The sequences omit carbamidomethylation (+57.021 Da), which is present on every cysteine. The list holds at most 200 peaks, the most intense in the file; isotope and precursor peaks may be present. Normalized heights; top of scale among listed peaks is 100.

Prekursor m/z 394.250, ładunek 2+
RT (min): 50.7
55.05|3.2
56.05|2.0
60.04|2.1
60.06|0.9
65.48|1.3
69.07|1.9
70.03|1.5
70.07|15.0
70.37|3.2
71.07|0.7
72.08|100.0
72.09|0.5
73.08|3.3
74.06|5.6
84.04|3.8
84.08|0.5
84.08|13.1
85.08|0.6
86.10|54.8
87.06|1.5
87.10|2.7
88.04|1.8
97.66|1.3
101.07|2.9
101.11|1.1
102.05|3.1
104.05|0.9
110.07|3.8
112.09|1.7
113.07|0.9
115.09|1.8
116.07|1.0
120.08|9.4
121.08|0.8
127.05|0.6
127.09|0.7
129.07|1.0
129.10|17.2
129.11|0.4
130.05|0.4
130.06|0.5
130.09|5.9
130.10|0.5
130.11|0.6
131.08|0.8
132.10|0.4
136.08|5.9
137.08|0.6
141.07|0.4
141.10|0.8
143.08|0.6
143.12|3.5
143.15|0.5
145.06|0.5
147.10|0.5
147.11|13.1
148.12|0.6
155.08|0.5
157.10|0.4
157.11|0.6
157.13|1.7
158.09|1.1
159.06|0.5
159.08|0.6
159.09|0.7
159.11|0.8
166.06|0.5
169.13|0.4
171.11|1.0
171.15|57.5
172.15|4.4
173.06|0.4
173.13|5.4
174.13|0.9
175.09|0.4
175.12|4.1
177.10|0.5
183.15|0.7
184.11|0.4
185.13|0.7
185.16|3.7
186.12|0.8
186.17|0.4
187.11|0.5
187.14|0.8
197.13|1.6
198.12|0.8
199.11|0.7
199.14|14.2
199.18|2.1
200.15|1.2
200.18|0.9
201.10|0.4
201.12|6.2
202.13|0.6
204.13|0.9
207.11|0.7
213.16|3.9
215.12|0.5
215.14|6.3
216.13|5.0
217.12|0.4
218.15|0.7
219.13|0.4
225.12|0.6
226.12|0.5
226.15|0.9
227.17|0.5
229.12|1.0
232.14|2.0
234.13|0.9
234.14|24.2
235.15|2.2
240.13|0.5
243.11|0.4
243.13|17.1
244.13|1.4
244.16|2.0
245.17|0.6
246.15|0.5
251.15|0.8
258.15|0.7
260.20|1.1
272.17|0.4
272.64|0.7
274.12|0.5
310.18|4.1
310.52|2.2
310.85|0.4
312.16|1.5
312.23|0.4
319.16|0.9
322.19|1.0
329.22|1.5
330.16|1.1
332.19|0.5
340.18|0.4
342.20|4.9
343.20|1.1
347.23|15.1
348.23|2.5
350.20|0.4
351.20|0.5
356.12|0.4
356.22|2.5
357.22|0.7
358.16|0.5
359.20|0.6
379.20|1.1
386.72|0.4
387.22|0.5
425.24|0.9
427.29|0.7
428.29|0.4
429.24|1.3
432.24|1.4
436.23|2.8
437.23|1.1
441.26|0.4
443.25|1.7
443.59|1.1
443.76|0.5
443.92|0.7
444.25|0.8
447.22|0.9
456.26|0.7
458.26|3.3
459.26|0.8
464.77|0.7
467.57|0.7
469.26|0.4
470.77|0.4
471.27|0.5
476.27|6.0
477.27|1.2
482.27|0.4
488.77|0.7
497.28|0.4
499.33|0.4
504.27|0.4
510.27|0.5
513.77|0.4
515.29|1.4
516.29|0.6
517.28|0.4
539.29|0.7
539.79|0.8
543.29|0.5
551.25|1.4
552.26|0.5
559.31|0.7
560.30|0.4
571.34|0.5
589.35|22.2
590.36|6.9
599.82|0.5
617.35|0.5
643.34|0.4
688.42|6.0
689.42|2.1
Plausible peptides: {"VVLEISK": 0.98}
Modifications: none; Precursor neutral mass: 786.485 Da; Residues the ladder does not order: none
Ion assignments: y1 147.11, y2 234.14, y3 347.23, y4 476.27, y5 589.35, y6 688.42, b2 199.14, b3 312.23, y1-H2O 129.10, y1-NH3 130.09, y2-H2O 216.13, y2-NH3 217.12, y3-H2O 329.22, y4-H2O 458.26, a2 171.15, internal-IS-CO 173.13, internal-VL-CO 185.16, internal-IS 201.12, internal-VL 213.16, internal-LE-CO 215.14, internal-LE-H2O 225.12, internal-LE 243.13, internal-EIS-H2O 312.16, internal-EIS 330.16, internal-VLE 342.20, internal-LEI 356.22, internal-LEIS 443.25, Imm-S 60.04, Imm-V 72.08, Imm-E-H2O 84.04, Imm-K-NH3 84.08, Imm-L/I 86.10, Imm-K 101.11, Imm-E 102.05, Imm-V isotope 73.08, Imm-K-NH3 isotope 85.08, Imm-L/I isotope 87.10, y1 isotope 148.12, a2 isotope 172.15, internal-IS-CO isotope 174.13, internal-VL-CO isotope 186.17, b2 isotope 200.15, internal-IS isotope 202.13, y2 isotope 235.15, internal-LE isotope 244.13, y3 isotope 348.23, internal-LEI isotope 357.22, y4-H2O isotope 459.26, y4 isotope 477.27, y5 isotope 590.36, y6 isotope 689.42

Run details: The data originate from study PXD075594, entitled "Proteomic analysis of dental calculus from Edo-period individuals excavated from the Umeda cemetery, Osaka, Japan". Sample conditions: organism: Homo sapiens; material: dental calculus (archaeological). The protease used was trypsin. Measured on Q Exactive Plus (HCD).